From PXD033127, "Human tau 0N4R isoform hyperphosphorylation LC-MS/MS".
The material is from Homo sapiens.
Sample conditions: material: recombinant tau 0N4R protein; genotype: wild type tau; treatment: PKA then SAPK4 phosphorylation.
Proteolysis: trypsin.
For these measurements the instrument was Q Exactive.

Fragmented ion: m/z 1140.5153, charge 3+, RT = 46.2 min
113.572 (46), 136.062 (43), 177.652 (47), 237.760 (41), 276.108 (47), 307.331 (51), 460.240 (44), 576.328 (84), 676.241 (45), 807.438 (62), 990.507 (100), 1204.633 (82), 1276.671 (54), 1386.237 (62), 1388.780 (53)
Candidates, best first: unidentified